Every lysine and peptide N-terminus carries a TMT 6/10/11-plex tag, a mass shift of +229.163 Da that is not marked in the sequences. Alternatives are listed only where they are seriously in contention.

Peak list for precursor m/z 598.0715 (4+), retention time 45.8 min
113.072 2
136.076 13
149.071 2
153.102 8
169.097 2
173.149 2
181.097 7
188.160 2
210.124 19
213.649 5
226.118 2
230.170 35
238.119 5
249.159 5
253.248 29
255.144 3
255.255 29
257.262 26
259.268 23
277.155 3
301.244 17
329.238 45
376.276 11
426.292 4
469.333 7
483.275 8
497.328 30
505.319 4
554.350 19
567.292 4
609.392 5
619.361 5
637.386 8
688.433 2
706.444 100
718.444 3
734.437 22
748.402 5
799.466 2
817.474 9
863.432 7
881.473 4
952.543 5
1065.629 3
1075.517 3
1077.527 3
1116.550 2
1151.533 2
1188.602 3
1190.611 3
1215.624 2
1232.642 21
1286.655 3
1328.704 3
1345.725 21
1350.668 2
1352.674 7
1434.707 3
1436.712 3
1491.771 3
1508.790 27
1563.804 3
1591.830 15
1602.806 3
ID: VPAGT[-18.0106]PM[+15.9949]YLVNRDENEK (prob. 75%); alternatively VPAGT[-18.0106]P[+15.9949]MYLVNRDENEK (prob. 15%)
The fragments leave the site open.
Protein: p54 protein (p54, O49927)
Observed mass: 2388.257 Da
Annotation (best match): 136.08 (Imm-Y), 153.10 (int. T[-18.0106]P-CO), 169.10 (int. PA), 181.10 (int. T[-18.0106]P), 226.12 (int. PAG), 230.17 (tag ion), 238.12 (int. GT[-18.0106]P), 249.16 (int. YL-CO), 277.16 (int. YL), 301.24 (a1), 329.24 (b1), 376.28 (y1), 426.29 (b2), 469.33 (a3), 497.33 (b3), 505.32 (y2), 554.35 (b4), 567.29 (y7^2+), 609.39 (a5), 619.36 (y3), 637.39 (b5), 706.44 (a6), 734.44 (b6), 748.40 (y4), 817.47 (b7-CH4SO), 863.43 (y5), 881.47 (b7), 1116.55 (y7-NH3), 1215.62 (y8-NH3), 1232.64 (y8), 1328.70 (y9-NH3), 1345.73 (y9), 1491.77 (y10-NH3), 1508.79 (y10), 1591.83 (y11-CH4SO)

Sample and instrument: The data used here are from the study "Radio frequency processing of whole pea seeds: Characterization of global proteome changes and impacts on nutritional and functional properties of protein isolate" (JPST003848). The sample originates from Lathyrus oleraceus subsp. oleraceus. Conditions of this sample: material: seed protein isolate. The protein sample was treated with trypsin for digestion. Data were collected on Q Exactive.